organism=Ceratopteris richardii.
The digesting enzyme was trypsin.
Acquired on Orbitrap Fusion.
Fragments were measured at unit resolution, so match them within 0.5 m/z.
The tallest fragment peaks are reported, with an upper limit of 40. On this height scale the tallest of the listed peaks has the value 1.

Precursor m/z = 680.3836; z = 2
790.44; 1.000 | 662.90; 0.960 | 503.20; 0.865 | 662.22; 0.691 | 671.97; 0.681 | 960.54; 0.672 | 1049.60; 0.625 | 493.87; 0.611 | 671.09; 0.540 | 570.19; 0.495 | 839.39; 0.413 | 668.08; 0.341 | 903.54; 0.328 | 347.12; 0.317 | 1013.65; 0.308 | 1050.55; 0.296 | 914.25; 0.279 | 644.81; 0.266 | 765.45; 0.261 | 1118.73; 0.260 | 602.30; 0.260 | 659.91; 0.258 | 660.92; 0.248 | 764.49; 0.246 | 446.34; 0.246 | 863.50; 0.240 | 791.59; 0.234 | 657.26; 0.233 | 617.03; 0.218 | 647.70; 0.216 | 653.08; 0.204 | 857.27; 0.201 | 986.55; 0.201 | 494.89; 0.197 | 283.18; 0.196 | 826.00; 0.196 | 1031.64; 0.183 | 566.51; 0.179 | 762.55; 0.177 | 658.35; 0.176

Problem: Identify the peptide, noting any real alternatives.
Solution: AAVSAGISTVGVATR
Posterior probability: 0.99

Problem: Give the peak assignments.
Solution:
- y8, 790.44
- y5, 503.20
- y10, 960.54
- precursor-H2O^2+, 671.09
- b7, 570.19
- b10-H2O, 839.39
- y9, 903.54
- y3, 347.12
- b12, 1013.65
- b11, 914.25
- y14^2+, 644.81
- y12, 1118.73
- y6, 602.30
- y4, 446.34
- y8 13C, 791.59
- b8, 657.26
- b10, 857.27
- y11, 1031.64

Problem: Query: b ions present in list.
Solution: b7, b8, b10, b11 and b12.

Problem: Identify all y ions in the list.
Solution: y3, y4, y5, y6, y8, y9, y10, y11, y12 and y14.

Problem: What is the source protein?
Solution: Haloacid dehalogenase-like hydrolase domain-containing protein Sgpp (KP509_29G021500, A0A8T2R588), residues 218 to 232.

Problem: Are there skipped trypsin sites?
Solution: There are none.